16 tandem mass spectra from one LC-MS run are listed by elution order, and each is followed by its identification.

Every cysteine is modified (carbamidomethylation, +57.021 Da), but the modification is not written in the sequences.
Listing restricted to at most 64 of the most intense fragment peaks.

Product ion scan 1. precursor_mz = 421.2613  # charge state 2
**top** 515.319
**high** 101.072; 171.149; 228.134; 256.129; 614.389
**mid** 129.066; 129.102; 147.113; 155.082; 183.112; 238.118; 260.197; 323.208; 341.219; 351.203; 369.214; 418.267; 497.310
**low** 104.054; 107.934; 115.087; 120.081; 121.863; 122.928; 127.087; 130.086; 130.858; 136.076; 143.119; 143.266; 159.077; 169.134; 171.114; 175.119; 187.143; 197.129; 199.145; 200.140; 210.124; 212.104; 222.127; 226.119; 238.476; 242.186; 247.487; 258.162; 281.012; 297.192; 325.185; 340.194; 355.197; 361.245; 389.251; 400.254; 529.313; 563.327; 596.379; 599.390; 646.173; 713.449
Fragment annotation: 147.113 y1 +K, 260.197 y2 +I, 361.245 y3 +T, 418.267 y4 +G, 515.319 y5 +P, 258.162 y5++, 614.389 y6 +V, 713.449 y7 +V, 129.066 b2 +GA, 228.134 b3 +V, 129.102 y1-H2O, 130.086 y1-NH3, 242.186 y2-H2O, 400.254 y4-H2O, 497.310 y5-H2O, 596.379 y6-H2O, 210.124 b3-H2O, 101.072 a2, 200.140 a3, 127.087 internal PG-CO, 143.119 internal AV-CO, 155.082 internal PG, 159.077 internal GT, 169.134 internal VP-CO, 171.114 internal AV, 171.149 internal VV-CO, 197.129 internal VP, 199.145 internal VV, 238.118 internal PGT-H2O, 256.129 internal PGT, 355.197 internal VPGT, 369.214 internal PGTI
Potential peptides:
#1 GAVVPGTIK: 0.99
Monoisotopic mass: 840.5069 Da
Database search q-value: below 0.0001
Protein match: 30S ribosomal protein S1 (rpsA, A0ABR4RBB5)
Precursor neutral mass: 840.508 Da
Order not fixed by the main ion series: G1-A2

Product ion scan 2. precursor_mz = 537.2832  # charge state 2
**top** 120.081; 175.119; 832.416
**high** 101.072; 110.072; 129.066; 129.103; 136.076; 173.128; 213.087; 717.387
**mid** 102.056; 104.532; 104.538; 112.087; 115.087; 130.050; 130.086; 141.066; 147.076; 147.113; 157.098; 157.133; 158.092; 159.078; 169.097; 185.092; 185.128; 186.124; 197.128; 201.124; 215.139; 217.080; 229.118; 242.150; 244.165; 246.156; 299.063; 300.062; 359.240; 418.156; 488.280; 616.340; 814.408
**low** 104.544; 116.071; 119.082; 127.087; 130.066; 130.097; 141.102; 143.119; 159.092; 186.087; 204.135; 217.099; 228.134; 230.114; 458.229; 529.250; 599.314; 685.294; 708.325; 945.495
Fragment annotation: 175.119 y1 +R, 246.156 y2 +A, 359.240 y3 +I, 488.280 y4 +E, 616.340 y5 +Q, 717.387 y6 +T, 832.416 y7 +D, 945.495 y8 +L, 129.066 b2 +GA, 242.150 b3 +L, 458.229 b5 +DT, 158.092 y1-NH3, 599.314 y5-NH3, 814.408 y7-H2O, 101.072 a2, 102.056 E immonium, 112.087 R-NH3 immonium
Potential peptides:
#1 GALDTQEIAR: 0.99
Monoisotopic mass: 1072.5513 Da
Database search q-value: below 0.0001
Protein match: TonB-dependent siderophore receptor (L490_1055, A0ABR4RBL9)
Precursor neutral mass: 1072.552 Da
Order not fixed by the main ion series: G1-A2

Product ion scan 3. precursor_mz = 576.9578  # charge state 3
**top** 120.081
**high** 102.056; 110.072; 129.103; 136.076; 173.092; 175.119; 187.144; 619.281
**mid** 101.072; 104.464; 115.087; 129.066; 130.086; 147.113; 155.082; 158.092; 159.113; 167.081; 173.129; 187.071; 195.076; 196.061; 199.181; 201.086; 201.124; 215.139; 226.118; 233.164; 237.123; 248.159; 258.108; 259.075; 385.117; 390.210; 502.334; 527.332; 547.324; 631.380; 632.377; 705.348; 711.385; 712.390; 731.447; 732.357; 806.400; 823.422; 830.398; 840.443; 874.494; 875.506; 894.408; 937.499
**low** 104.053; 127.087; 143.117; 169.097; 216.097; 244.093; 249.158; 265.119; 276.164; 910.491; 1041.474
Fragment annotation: 175.119 y1 +R, 390.210 y3 +QS, 619.281 y5 +ND, 732.357 y6 +I, 265.119 b2 +TY, 158.092 y1-NH3, 237.123 a2, 101.072 Q immonium, 102.056 E immonium, 136.076 Y immonium
Potential peptides:
#1 TYKEYAQIINDQSR: 0.90
Monoisotopic mass: 1727.8479 Da
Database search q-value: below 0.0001
Protein match: Class II glutamine amidotransferase (L490_4662, A0ABR4RL81)
Precursor neutral mass: 1727.852 Da
Order not fixed by the main ion series: T1-Y2, K3-I8, N10-D11, Q12-S13

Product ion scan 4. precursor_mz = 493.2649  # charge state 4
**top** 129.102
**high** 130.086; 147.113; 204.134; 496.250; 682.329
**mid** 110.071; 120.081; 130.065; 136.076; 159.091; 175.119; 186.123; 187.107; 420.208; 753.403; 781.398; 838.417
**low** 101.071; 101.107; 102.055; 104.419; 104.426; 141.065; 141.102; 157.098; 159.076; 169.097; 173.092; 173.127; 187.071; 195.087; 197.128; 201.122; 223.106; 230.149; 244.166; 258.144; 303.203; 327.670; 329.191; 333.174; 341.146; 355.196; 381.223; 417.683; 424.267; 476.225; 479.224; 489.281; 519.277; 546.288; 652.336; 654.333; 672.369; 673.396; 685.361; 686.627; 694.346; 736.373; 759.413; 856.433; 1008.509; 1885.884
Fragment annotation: 147.113 y1 +K, 333.174 y3 +GE, 420.208 y4 +S, 519.277 y5 +V, 230.149 b2 +KT, 129.102 y1-H2O, 130.086 y1-NH3, 258.144 y2-H2O, 101.107 a1, 341.146 internal PDQ, 101.071 Q immonium, 102.055 E immonium, 110.071 H immonium, 120.081 F immonium
Potential peptides:
#1 KTPDQLNVHGFITVSGEK: 0.90
Monoisotopic mass: 1969.0269 Da
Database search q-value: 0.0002
Protein match: Methionine--tRNA ligase (metG, Q7WP45)
Precursor neutral mass: 1969.030 Da
Order not fixed by the main ion series: K1-T2, P3-T13, G16-E17

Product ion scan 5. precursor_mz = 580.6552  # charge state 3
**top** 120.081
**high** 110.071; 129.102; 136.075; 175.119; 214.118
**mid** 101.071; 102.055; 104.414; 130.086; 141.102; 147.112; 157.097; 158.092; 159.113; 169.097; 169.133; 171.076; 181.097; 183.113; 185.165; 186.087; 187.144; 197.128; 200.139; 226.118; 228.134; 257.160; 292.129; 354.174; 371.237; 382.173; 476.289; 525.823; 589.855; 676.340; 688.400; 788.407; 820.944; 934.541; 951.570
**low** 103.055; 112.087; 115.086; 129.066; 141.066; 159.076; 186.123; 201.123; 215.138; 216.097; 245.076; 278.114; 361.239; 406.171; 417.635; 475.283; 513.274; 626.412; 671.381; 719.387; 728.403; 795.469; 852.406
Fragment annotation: 175.119 y1 +R, 371.237 y3 +PV, 186.123 y3++, 626.412 y5 +VR, 951.570 y8 +PVE, 476.289 y8++, 525.823 y9++ +V, 589.855 y10++ +Q, 671.381 y11++ +Y, 728.403 y12++ +N, 820.944 y15++ +GGA, 157.097 b2 +VG, 214.118 b3 +G, 158.092 y1-NH3, 257.160 y2-NH3, 934.541 y8-NH3, 382.173 b5-NH3, 129.102 a2, 186.087 internal GGA, 406.171 internal NYQ, 101.071 Q immonium, 102.055 E immonium, 112.087 R-NH3 immonium, 136.075 Y immonium
Potential peptides:
#1 VGGANYQVPVEVRPVR: 0.99
Monoisotopic mass: 1738.9479 Da
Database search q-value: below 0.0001
Protein match: Small ribosomal subunit protein uS7 (rpsG, Q7WRC8)
Precursor neutral mass: 1738.944 Da
Order not fixed by the main ion series: P9-E11, V12-R13, P14-V15

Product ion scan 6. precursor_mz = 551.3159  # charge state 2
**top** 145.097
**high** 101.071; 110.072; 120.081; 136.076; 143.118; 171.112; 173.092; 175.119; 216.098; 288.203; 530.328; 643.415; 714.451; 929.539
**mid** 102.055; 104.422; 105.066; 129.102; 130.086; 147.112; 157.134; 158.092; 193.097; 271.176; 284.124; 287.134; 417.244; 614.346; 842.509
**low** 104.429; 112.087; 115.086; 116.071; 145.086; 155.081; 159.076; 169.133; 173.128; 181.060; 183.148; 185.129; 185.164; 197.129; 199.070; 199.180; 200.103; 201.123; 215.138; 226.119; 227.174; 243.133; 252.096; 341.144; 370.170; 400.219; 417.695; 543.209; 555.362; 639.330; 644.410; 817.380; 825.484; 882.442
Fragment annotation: 175.119 y1 +R, 288.203 y2 +L, 417.244 y3 +E, 530.328 y4 +L, 643.415 y5 +L, 714.451 y6 +A, 842.509 y7 +Q, 929.539 y8 +S, 173.092 b2 +TA, 158.092 y1-NH3, 271.176 y2-NH3, 400.219 y3-NH3, 825.484 y7-NH3, 155.081 b2-H2O, 370.170 b4-H2O, 145.097 a2, 157.134 internal AL-CO, 159.076 internal AS, 185.129 internal AL, 199.180 internal LL-CO, 200.103 internal QA, 215.138 internal LE-CO, 216.098 internal SQ, 227.174 internal LL, 243.133 internal LE, 287.134 internal ASQ, 101.071 Q immonium, 102.055 E immonium, 112.087 R-NH3 immonium
Potential peptides:
#1 TASQALLELR: 0.99
Monoisotopic mass: 1100.6190 Da
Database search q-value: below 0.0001
Protein match: ABC transporter, ATP-binding protein (L490_1826, A0ABR4RDE6)
Precursor neutral mass: 1100.617 Da
Order not fixed by the main ion series: T1-A2

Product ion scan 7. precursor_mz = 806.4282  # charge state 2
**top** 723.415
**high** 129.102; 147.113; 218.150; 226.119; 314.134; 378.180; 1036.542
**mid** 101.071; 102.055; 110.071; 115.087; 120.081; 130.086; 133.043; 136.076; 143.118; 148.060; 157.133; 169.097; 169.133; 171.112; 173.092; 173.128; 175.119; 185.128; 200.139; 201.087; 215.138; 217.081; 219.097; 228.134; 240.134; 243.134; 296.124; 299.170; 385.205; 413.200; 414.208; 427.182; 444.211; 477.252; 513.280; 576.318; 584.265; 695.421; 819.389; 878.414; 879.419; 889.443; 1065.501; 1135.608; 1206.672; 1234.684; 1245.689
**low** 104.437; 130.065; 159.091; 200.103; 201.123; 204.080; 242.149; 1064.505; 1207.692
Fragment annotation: 147.113 y1 +K, 218.150 y2 +A, 378.180 y3 +C, 477.252 y4 +V, 576.318 y5 +V, 889.443 y8 +PTD, 414.208 b4, 513.280 b5 +V, 723.415 b7 +PI, 1036.542 b10 +PTD, 1135.608 b11 +V, 1234.684 b12 +V, 129.102 y1-H2O, 130.086 y1-NH3, 200.139 y2-H2O, 201.123 y2-NH3, 695.421 a7, 296.124 internal PTD-H2O, 314.134 internal PTD, 413.200 internal PTDV, 102.055 E immonium, 133.043 C(cam) immonium
Potential peptides:
#1 RGAEVPIPTDVVCAK: 0.99
Monoisotopic mass: 1610.8450 Da
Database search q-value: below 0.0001
Protein match: Phosphoglycerate kinase (pgk, Q7WMK9)
Precursor neutral mass: 1610.842 Da
Order not fixed by the main ion series: R1-E4, P6-I7, P8-D10

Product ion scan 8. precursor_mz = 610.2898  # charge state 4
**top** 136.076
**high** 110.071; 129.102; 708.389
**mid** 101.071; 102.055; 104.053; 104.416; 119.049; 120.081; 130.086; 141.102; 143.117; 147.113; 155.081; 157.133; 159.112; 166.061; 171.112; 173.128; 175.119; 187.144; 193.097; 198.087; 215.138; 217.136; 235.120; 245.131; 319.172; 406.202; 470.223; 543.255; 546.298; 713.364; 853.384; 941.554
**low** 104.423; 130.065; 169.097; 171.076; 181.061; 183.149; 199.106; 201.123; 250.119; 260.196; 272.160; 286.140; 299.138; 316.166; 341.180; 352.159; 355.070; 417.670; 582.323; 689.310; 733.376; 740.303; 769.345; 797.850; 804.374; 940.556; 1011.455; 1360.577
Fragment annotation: 175.119 y1 +R, 319.172 y3 +SG, 406.202 y4 +S, 543.255 y5 +H, 769.345 y7 +PE, 1011.455 y10 +GQG, 1360.577 y13 +GYE, 797.850 y15++ +PH, 198.087 b2-H2O, 470.223 b5-NH3, 582.323 b6-H2O, 713.364 b7-H2O, 101.071 a1, 272.160 internal GLT, 102.055 E immonium, 104.053 M immonium, 110.071 H immonium, 136.076 Y immonium
Potential peptides:
#1 QSGLTLMLPHGYEGQGPEHSSGR: 0.90
Monoisotopic mass: 2437.1445 Da
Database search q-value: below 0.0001
Protein match: oxoglutarate dehydrogenase (succinyl-transferring) (sucA, A0ABR4RIU2)
Precursor neutral mass: 2437.130 Da
Order not fixed by the main ion series: Q1-L8, P9-H10, G11-E13, G14-G16, P17-E18, S21-G22

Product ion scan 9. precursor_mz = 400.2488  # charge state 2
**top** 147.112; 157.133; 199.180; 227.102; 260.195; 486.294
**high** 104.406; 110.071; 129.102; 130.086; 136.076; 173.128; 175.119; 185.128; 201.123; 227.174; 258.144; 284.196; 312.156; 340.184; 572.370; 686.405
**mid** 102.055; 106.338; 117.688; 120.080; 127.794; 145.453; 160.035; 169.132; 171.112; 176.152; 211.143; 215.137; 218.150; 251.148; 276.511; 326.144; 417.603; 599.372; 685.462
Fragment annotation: 147.112 y1 +K, 260.195 y2 +L, 486.294 y4 +PE, 599.372 y5 +L, 686.405 y6 +S, 201.123 b2 +IS, 129.102 y1-H2O, 130.086 y1-NH3, 173.128 a2, 340.184 internal LPE, 102.055 E immonium
Potential peptides:
#1 ISLPELK: 0.99
Monoisotopic mass: 798.4851 Da
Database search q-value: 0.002
Protein match: TRAP transporter large permease protein (L490_2800, A0ABR4RKQ2)
Precursor neutral mass: 798.483 Da
Order not fixed by the main ion series: P4-E5

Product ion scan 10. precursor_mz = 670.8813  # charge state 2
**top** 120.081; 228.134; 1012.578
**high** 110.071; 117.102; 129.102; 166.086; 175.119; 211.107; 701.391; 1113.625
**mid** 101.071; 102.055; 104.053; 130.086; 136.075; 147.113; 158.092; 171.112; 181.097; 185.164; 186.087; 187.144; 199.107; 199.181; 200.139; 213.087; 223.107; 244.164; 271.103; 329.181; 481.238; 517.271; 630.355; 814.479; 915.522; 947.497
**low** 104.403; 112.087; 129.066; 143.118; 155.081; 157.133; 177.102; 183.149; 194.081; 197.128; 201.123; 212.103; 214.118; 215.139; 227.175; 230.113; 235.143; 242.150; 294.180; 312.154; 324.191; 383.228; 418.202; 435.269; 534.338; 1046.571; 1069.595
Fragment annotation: 175.119 y1 +R, 418.202 y3 +NE, 517.271 y4 +V, 630.355 y5 +I, 701.391 y6 +A, 814.479 y7 +L, 915.522 y8 +T, 1012.578 y9 +P, 1113.625 y10 +T, 228.134 b2 +VQ, 329.181 b3 +T, 158.092 y1-NH3, 211.107 b2-NH3, 312.154 b3-NH3, 200.139 a2, 383.228 internal PTLA, 101.071 Q immonium, 102.055 E immonium, 112.087 R-NH3 immonium
Potential peptides:
#1 VQTPTLAIVNER: 0.99
Monoisotopic mass: 1339.7460 Da
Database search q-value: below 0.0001
Protein match: DNA topoisomerase (topB_1, A0ABR4RIT1)
Precursor neutral mass: 1339.748 Da
Order not fixed by the main ion series: V1-Q2, N10-E11

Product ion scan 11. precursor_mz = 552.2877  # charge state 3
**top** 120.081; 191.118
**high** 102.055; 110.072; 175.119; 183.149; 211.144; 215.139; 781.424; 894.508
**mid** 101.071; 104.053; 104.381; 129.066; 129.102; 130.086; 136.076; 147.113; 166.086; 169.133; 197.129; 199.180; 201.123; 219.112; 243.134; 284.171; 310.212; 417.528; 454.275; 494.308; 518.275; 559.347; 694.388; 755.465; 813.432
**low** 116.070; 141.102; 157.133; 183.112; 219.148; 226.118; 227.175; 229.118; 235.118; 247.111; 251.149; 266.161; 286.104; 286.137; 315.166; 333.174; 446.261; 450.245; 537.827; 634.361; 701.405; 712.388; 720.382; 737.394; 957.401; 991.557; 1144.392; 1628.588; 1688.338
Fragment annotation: 147.113 y1 +K, 284.171 y2 +H, 494.308 y4 +PI, 712.388 y6 +SM, 813.432 y7 +T, 243.134 b2 +IE, 129.102 y1-H2O, 130.086 y1-NH3, 266.161 y2-H2O, 215.139 a2, 315.166 internal SNI, 102.055 E immonium, 104.053 M immonium, 110.072 H immonium
Potential peptides:
#1 IEIDGSNITSMPIHK: 0.90
Monoisotopic mass: 1653.8396 Da
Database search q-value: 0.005
Protein match: Lipopolysaccharide export system ATP-binding protein LptB (lptB, A0ABR4RLX0)
Precursor neutral mass: 1653.841 Da
Order not fixed by the main ion series: I1-E2, I3-I8, S10-M11, P12-I13
Another precursor seems to contribute: LPISTTFVAR, 2+, precursor 552.82. Ions: 175.119 y1, 211.144 b2, 694.388 y6, 781.424 y7, 894.508 y8, 991.557 y9

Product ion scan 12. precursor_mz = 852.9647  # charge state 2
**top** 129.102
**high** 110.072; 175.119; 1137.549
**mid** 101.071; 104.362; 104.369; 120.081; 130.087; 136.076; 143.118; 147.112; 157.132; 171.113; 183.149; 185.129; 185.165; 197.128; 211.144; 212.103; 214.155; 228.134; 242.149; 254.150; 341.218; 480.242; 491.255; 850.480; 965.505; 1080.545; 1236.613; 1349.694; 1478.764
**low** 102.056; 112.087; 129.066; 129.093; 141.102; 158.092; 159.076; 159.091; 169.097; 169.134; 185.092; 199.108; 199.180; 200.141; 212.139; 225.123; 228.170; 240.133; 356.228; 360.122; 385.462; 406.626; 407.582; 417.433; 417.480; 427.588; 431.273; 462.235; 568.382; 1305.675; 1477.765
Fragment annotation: 175.119 y1 +R, 491.255 y4 +TNT, 850.480 y7 +LFV, 965.505 y8 +D, 1080.545 y9 +D, 1137.549 y10 +G, 1236.613 y11 +V, 1349.694 y12 +L, 1477.765 y13 +Q, 228.170 b2 +KV, 356.228 b3 +Q, 568.382 b5 +LV, 158.092 y1-NH3, 211.144 b2-NH3, 341.218 internal VQL, 462.235 internal FVTN, 101.071 Q immonium, 112.087 R-NH3 immonium, 120.081 F immonium, 1478.764 y13 isotope
Potential peptides:
#1 KVQLVGDDLFVTNTR: 0.99
Monoisotopic mass: 1703.9206 Da
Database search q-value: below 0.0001
Protein match: Enolase (eno, Q7WD75)
Precursor neutral mass: 1703.915 Da
Order not fixed by the main ion series: K1-V2, L9-V11, T12-T14

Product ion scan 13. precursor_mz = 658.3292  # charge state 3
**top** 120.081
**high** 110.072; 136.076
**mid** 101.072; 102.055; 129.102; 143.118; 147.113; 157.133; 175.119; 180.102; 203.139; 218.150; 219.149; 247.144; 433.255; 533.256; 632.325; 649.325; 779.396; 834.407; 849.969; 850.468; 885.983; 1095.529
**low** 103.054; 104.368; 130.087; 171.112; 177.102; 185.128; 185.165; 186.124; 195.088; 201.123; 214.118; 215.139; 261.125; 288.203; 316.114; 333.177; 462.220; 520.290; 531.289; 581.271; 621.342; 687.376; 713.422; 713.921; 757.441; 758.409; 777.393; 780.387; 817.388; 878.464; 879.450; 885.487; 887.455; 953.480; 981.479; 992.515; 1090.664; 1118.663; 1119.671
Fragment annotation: 147.113 y1 +K, 218.150 y2 +A, 333.177 y3 +D, 462.220 y4 +E, 533.256 y5 +A, 632.325 y6 +V, 779.396 y7 +F, 878.464 y8 +V, 992.515 y9 +N, 433.255 b3 +RYL, 520.290 b4 +S, 649.325 b5 +E, 777.393 b6 +Q, 834.407 b7 +G, 981.479 b8 +F, 1095.529 b9 +N, 129.102 y1-H2O, 130.087 y1-NH3, 201.123 y2-NH3, 817.388 b7-NH3, 953.480 a8, 143.118 internal VA-CO, 171.112 internal VA, 186.124 internal NV-CO, 214.118 internal NV, 219.149 internal VF-CO, 247.144 internal VF, 316.114 internal AED, 101.072 Q immonium, 102.055 E immonium, 120.081 F immonium, 136.076 Y immonium
Potential peptides:
#1 RYLSEQGFNVFVAEDAK: 0.99
Monoisotopic mass: 1971.9690 Da
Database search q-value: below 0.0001
Protein match: Transcriptional regulatory protein OmpR (ompR_1, A0ABR4RLF6)
Precursor neutral mass: 1971.966 Da
Order not fixed by the main ion series: R1-L3

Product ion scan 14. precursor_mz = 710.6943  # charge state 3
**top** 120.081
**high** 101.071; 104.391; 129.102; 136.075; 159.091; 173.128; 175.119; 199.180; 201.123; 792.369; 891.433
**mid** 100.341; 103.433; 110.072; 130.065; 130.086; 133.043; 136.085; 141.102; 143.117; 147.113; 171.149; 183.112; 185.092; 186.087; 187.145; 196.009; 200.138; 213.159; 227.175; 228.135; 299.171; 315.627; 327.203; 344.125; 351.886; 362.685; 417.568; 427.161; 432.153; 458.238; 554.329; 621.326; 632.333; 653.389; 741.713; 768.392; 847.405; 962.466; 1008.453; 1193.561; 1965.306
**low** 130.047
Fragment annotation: 175.119 y1 +R, 632.333 y5, 792.369 y6 +C, 891.433 y7 +V, 962.466 y8 +A, 327.203 b3 +VVQ, 554.329 b6 +AGV, 653.389 b7 +V, 171.149 a2, 101.071 Q immonium, 133.043 C(cam) immonium
Potential peptides:
#1 VVQAGVVPMDTAAVCSEIQR: 0.90
Monoisotopic mass: 2129.0609 Da
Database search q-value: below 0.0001
Protein match: Isochorismatase family protein (L490_0736, A0ABR4RGH2)
Precursor neutral mass: 2129.061 Da
Order not fixed by the main ion series: V1-Q3, A4-V6, P8-A12, S16-Q19

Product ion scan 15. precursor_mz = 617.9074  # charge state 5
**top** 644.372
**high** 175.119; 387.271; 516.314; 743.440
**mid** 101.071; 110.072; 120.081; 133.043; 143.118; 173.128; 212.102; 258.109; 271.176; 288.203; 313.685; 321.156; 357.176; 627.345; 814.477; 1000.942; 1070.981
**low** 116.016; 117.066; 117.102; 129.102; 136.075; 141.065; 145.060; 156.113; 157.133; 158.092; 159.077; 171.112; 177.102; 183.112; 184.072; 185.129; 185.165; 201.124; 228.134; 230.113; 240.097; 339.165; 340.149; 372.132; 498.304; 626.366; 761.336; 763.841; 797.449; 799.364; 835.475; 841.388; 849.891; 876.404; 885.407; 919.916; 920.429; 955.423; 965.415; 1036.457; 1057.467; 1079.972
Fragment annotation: 175.119 y1 +R, 288.203 y2 +I, 387.271 y3 +V, 516.314 y4 +E, 644.372 y5 +Q, 743.440 y6 +V, 814.477 y7 +A, 145.060 b2 +GS, 761.336 b7, 955.423 b9 +GH, 799.364 b15++, 849.891 b16++ +T, 885.407 b17++ +A, 1000.942 b19++ +CA, 1036.457 b20++ +A, 1079.972 b21++ +S, 158.092 y1-NH3, 271.176 y2-NH3, 498.304 y4-H2O, 626.366 y5-H2O, 627.345 y5-NH3, 313.685 y5-H2O++, 797.449 y7-NH3, 184.072 b3-H2O, 876.404 b17-H2O++, 1070.981 b21-H2O++, 117.066 a2, 141.065 internal AS-H2O, 143.118 internal LG-CO, 157.133 internal LA-CO, 159.077 internal AS, 171.112 internal LG, 173.128 internal SL-CO, 183.112 internal SL-H2O, 185.129 internal LA, 201.124 internal SL, 212.102 internal AAS-H2O, 228.134 internal VQ, 230.113 internal AAS, 240.097 internal QE-H2O, 258.109 internal QE, 339.165 internal VQE-H2O, 357.176 internal VQE, 101.071 Q immonium, 110.072 H immonium, 120.081 F immonium, 133.043 C(cam) immonium, 136.075 Y immonium
Potential peptides:
#1 GSGFFQHGHTYLGHATACAASLAVQEVIR: 0.99
Monoisotopic mass: 3084.4988 Da
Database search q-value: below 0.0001
Protein match: Aminotransferase, class III (L490_3054, A0ABR4RB71)
Precursor neutral mass: 3084.501 Da
Order not fixed by the main ion series: G1-S2, G3-H7, G8-H9, T10-A15, C18-A19

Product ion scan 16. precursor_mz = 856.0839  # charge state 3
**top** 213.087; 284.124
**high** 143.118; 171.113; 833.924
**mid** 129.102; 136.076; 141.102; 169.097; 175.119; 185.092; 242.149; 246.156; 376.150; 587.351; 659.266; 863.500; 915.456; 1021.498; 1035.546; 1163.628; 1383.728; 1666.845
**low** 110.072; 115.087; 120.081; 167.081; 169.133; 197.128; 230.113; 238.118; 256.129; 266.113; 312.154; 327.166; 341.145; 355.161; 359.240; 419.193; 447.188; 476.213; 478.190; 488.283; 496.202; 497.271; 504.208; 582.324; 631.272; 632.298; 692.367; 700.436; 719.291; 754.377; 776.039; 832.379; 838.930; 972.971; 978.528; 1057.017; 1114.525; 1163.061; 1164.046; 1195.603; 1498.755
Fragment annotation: 175.119 y1 +R, 246.156 y2 +A, 359.240 y3 +I, 488.283 y4 +E, 587.351 y5 +V, 700.436 y6 +I, 863.500 y7 +Y, 978.528 y8 +D, 1035.546 y9 +G, 582.324 y10++ +K, 1383.728 y12 +GY, 692.367 y12++, 1498.755 y13 +D, 1666.845 y15 +PA, 833.924 y15++, 915.456 y16++ +Y, 972.971 y17++ +D, 1021.498 y18++ +P, 1057.017 y19++ +A, 1114.525 y20++ +D, 1163.061 y21++ +P, 171.113 b2 +GI, 242.149 b3 +A, 143.118 a2, 141.102 internal AP-CO, 169.097 internal AP, 185.092 internal PD-CO, 213.087 internal PD, 284.124 internal APD, 341.145 internal PADG, 355.161 internal APDA, 376.150 internal PDY, 447.188 internal APDY, 496.202 internal PDAPD, 504.208 internal PADGY, 659.266 internal PDAPDY, 136.076 Y immonium
Potential peptides:
#1 GIAPDAPDYPADGYKGDYIVEIAR: 0.99
Monoisotopic mass: 2565.2387 Da
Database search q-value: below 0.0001
Protein match: Arginine--tRNA ligase (argS, Q7WDQ0)
Precursor neutral mass: 2565.230 Da
Order not fixed by the main ion series: G1-I2, P10-A11, G13-Y14

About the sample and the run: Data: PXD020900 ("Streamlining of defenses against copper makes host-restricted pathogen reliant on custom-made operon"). Sample: Bordetella bronchiseptica. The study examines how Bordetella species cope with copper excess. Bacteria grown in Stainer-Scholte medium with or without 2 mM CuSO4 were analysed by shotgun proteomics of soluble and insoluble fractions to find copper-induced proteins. Sample conditions: material: cells; medium: Stainer-Scholte medium. Enzyme: trypsin. Instrument | Q Exactive.